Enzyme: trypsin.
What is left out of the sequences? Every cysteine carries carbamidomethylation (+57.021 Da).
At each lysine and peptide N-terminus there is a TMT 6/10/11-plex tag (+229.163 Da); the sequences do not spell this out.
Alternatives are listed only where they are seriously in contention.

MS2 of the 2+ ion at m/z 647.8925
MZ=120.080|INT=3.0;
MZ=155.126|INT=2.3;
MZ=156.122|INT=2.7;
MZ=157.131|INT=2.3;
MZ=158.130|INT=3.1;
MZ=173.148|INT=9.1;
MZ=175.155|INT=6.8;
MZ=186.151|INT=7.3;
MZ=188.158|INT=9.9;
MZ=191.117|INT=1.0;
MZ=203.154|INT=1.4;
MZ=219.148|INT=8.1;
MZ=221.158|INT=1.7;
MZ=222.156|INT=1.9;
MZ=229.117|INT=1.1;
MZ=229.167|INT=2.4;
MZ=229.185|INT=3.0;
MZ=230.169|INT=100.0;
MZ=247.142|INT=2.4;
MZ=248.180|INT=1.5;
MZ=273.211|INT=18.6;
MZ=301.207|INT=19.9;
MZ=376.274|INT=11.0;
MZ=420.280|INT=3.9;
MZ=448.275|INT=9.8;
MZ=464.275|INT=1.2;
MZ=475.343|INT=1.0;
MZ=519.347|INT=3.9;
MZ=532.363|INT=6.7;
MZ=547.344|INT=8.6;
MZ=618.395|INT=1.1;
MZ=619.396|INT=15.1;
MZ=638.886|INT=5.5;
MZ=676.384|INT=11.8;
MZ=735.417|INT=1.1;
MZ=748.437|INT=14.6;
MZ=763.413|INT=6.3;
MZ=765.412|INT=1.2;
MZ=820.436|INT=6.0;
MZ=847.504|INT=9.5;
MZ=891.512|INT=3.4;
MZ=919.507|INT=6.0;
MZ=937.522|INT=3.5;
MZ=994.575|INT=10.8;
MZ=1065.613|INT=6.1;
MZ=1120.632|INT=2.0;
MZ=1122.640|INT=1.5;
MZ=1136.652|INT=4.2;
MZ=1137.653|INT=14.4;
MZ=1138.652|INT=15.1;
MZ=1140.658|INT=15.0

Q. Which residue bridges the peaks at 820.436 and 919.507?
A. Between the peaks lies a gap of 99.071, matching valine (V), for which the residue mass is 99.068.

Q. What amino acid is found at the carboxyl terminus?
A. That is lysine (K).

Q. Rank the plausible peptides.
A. AFVESGVK
Est. probability: 99%

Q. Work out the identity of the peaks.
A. 120.080 [Imm-F], 219.148 [int. FV-CO], 229.117 [int. VE], 230.169 [whole tag], 247.142 [int. FV], 273.211 [a1], 301.207 [b1], 376.274 [y1], 420.280 [a2], 448.275 [b2], 475.343 [y2], 519.347 [a3], 532.363 [y3], 547.344 [b3], 619.396 [y4], 638.886 [precursor-H2O++], 676.384 [b4], 735.417 [a5], 748.437 [y5], 763.413 [b5], 820.436 [b6], 847.504 [y6], 891.512 [a7], 919.507 [b7], 994.575 [y7]

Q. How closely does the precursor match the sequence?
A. We calculate m/z 647.8922, so the error is +0.5 ppm.

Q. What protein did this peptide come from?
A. Uncharacterized protein (HaLaN_13481, A0A699Z5W0, Haematococcus lacustris), residues 21 to 28.

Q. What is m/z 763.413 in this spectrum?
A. m/z 763.413 is b5: the first 5 residues (AFVES), charge 1+.